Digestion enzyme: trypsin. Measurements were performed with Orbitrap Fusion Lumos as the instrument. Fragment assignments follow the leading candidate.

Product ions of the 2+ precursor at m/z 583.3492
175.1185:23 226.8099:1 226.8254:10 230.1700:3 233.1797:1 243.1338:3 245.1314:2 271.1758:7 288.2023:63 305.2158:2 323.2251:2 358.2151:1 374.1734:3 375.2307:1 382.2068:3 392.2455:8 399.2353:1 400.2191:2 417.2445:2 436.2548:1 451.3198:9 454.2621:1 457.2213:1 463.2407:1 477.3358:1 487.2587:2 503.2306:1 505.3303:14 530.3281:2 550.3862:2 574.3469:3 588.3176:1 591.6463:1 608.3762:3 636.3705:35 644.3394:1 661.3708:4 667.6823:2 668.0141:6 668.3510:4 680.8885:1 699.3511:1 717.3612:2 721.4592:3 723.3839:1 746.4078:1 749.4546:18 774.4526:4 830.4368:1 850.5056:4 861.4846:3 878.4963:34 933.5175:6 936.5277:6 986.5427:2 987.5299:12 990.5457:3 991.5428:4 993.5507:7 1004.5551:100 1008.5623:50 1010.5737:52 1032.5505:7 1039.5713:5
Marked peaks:
175.1185	y1
271.1758	y2-NH3
288.2023	y2
305.2158	tag ion
358.2151	IMI internal
374.1734	MIE internal
392.2455	b1
399.2353	y3-H2O
400.2191	y3-NH3
417.2445	y3
477.3358	a2
487.2587	IMIE internal
505.3303	b2
530.3281	y4
574.3469	p-H2O^2
608.3762	a3
636.3705	b3
644.3394	y5-NH3
661.3708	y5
721.4592	a4
749.4546	b4
774.4526	y6
850.5056	a5
878.4963	b5
Putative peptide: [TMTpro]-SIMIEIR
Estimated probability: 99%
Monoisotopic mass: 1164.6861 Da | Intensity explained: 43% | Bond coverage: 6 of 6 | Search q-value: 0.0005 | Precursor neutral mass: 1164.684 Da | Stretches of unproven order: none